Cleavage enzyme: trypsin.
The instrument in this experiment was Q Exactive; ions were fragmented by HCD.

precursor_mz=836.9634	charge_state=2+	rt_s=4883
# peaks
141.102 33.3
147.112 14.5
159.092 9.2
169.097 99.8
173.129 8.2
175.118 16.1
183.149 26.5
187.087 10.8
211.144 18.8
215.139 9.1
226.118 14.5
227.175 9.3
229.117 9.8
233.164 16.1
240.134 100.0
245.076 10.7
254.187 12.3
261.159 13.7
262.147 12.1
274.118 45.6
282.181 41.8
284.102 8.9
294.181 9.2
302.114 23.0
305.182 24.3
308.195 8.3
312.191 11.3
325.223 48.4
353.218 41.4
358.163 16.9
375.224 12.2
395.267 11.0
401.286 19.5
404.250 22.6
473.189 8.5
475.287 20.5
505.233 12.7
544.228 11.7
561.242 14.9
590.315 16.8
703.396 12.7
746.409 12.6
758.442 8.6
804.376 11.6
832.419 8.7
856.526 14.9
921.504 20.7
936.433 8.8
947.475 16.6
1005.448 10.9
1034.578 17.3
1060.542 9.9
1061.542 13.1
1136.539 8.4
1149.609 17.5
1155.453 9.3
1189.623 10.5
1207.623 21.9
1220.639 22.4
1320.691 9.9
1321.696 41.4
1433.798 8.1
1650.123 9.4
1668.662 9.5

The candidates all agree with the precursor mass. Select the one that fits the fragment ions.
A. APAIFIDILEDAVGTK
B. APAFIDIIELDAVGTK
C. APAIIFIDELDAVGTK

Answer: C (APAIIFIDELDAVGTK).

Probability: 99%
Fragment annotation:
mz,ion
141.10,a2
147.11,y1
169.10,b2
240.13,b3
282.18,int. PAI
305.18,y3
325.22,a4
353.22,b4
358.16,int. IDE
395.27,int. PAII
404.25,y4
473.19,int. DELD
475.29,y5
590.32,y6
703.40,y7
947.48,y9
1060.54,y10
1061.54,y10 M+1
1189.62,y11-H2O
1207.62,y11
1320.69,y12
1433.80,y13